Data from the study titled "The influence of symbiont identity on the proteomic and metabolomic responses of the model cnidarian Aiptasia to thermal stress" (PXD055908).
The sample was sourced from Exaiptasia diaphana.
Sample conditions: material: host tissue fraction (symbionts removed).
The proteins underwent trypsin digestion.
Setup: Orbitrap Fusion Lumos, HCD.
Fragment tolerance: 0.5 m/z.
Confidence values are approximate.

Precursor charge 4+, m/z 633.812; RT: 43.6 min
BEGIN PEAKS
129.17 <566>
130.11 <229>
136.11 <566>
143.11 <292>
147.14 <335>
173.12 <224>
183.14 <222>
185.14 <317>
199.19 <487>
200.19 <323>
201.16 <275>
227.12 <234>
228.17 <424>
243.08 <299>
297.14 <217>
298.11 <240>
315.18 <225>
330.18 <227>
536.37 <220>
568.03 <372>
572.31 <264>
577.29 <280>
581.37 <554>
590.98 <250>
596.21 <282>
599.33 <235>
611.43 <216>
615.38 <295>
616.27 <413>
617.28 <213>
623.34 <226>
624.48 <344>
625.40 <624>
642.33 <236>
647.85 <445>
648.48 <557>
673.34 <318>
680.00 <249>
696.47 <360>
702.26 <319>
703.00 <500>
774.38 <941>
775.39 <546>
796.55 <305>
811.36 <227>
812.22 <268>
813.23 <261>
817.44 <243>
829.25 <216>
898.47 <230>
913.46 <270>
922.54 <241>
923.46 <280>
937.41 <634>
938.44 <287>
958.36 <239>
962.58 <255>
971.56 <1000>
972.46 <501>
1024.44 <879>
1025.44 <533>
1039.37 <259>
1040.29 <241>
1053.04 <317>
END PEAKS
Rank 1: LNSIYPSTNKNNDIEDHTTIDK [near certain]
Mods: none; Calculated mass: 2531.2140 Da; Bonds covered: 8 of 21; Species: Exaiptasia diaphana
Annotation: y17++ (971.56), immonium Y (136.11), y1-H2O (129.17), b2 (228.17), y1 (147.14), y18++ (1053.04), y5 (577.29), y17-H2O++ or a9 (962.58), b3-NH3 (298.11), y8 (958.36), y7-H2O (811.36), b3 (315.18), y9++ (536.37), b3-H2O (297.14), y14++ or y7 (829.25)